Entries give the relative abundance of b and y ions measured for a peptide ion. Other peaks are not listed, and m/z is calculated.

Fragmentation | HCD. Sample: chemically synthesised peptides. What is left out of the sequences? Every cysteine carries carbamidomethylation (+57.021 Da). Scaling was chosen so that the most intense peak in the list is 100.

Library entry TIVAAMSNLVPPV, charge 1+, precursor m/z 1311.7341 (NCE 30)
[
> (215.139, 23) <y2>
> (312.192, 68) <y3>
> (314.207, 10) <b3>
> (385.245, 21) <b4>
> (456.282, 31) <b5>
> (587.322, 17) <b6>
> (674.354, 13) <b7>
> (788.397, 23) <b8>
> (901.481, 100) <b9>
]

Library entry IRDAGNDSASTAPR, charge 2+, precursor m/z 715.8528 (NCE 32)
[
> (175.119, 10) <y1>
> (270.192, 19) <b2>
> (272.172, 20) <y2>
> (343.209, 13) <y3>
> (385.219, 22) <b3>
> (444.257, 5) <y4>
> (531.289, 5) <y5>
> (602.326, 7) <y6>
> (659.311, 12) <y13++>
> (689.358, 100) <y7>
> (742.348, 93) <b7>
> (804.385, 12) <y8>
> (900.417, 6) <b9>
> (918.428, 7) <y9>
> (975.449, 20) <y10>
> (987.449, 8) <b10>
> (1046.486, 36) <y11>
> (1088.497, 12) <b11>
> (1159.534, 40) <b12>
> (1161.513, 56) <y12>
> (1256.587, 8) <b13>
]

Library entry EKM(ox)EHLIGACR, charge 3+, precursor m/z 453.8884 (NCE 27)
[
> (175.119, 4) <y1>
> (288.650, 6) <y5++>
> (335.150, 2) <y2>
> (336.145, 7) <b5++>
> (345.192, 2) <y6++>
> (392.687, 6) <b6++>
> (406.187, 6) <y3>
> (413.721, 7) <y7++>
> (449.229, 1) <b7++>
> (463.208, 100) <y4>
> (478.243, 2) <y8++>
> (551.760, 26) <y9++>
> (576.292, 73) <y5>
> (615.808, 3) <y10++>
> (671.282, 10) <b5>
> (689.376, 16) <y6>
> (784.366, 4) <b6>
]

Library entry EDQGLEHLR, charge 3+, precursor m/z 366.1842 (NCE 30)
[
> (175.119, 58) <y1>
> (213.135, 49) <y3++>
> (277.656, 23) <y4++>
> (288.203, 73) <y2>
> (334.198, 21) <y5++>
> (362.709, 46) <y6++>
> (425.262, 100) <y3>
> (554.305, 99) <y4>
> (667.389, 11) <y5>
> (724.410, 24) <y6>
]